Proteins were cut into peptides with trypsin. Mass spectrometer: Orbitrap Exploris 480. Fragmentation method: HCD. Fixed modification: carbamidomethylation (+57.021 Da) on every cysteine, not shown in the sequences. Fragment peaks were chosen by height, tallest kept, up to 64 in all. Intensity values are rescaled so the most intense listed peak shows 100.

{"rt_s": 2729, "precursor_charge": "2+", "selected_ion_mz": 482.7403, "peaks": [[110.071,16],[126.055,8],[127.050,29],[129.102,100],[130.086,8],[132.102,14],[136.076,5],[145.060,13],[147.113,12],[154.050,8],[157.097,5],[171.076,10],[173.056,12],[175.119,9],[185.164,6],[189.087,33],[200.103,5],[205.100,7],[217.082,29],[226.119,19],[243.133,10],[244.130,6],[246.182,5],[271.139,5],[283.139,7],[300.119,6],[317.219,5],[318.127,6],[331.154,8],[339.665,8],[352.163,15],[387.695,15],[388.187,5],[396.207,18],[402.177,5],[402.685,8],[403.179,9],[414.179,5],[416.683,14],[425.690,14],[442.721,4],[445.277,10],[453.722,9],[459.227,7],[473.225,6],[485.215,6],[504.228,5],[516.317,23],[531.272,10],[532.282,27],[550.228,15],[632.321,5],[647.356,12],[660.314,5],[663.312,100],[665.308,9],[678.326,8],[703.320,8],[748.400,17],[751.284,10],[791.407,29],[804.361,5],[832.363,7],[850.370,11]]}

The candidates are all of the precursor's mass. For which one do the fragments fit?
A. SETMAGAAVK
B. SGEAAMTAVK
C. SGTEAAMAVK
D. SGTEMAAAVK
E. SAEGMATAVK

Candidate A, SETMAGAAVK. Looking at matched b and y ions, we get 9 for A, 4 for B, 4 for C, 4 for D and 3 for E.

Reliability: 99%
Peaks accounted for: 129.102: y1-H2O | 189.087: a2 | 217.082: b2 | 516.317: y6 | 748.400: y8 | 147.113: y1 | 647.356: y7 | 445.277: y5 | 130.086: y1-NH3 | 318.127: b3 | 300.119: b3-H2O | 246.182: y2 | 317.219: y3